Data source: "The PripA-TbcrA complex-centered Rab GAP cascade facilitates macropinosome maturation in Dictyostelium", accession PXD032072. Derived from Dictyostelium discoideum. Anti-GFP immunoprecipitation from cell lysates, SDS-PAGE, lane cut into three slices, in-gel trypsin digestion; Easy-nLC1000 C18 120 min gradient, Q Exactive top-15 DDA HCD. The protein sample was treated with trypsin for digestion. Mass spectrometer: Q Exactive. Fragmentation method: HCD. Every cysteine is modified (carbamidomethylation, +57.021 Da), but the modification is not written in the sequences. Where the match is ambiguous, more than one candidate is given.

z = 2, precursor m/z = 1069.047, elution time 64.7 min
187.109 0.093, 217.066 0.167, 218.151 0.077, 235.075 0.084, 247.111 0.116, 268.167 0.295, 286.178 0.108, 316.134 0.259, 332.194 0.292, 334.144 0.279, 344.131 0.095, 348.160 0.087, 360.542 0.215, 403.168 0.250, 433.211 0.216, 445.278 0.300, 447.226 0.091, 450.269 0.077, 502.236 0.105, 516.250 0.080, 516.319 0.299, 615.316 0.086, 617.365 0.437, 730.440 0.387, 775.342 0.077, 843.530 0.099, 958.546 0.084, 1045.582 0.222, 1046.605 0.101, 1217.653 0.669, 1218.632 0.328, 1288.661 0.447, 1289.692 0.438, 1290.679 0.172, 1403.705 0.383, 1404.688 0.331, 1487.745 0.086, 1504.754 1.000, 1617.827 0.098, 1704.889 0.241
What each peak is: {"b2": 187.109, "M[+15.9949]S-H2O internal": 217.066, "y2": 218.151, "M[+15.9949]S internal": 235.075, "VM[+15.9949] internal": 247.111, "b3-H2O": 268.167, "b3": 286.178, "SVM[+15.9949]-H2O internal": 316.134, "y3": 332.194, "SVM[+15.9949] internal": 334.144, "M[+15.9949]SI internal": 348.160, "b4": 433.211, "y4": 445.278, "VM[+15.9949]SI internal": 447.226, "b5-H2O": 502.236, "y5": 516.319, "b6-H2O": 615.316, "y6": 617.365, "y7": 730.440, "y8": 843.530, "y9": 958.546, "y10": 1045.582, "y12": 1217.653, "y13": 1288.661, "y14": 1403.705, "y15-NH3": 1487.745, "y15": 1504.754, "y16": 1617.827, "y17": 1704.889}
Top hit: VSVM[+15.9949]SITDAGDSDILTALNAK
Est. probability: 0.99
Other possibilities: -
Share of listed intensity explained: 77%
Backbone bonds with an ion: 17 of 20
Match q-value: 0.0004
Protein match: Large ribosomal subunit protein eL30 (rpl30, Q55BS9)
Location: 91-111
Protein's organism: Dictyostelium discoideum
Observed mass: 2136.079 Da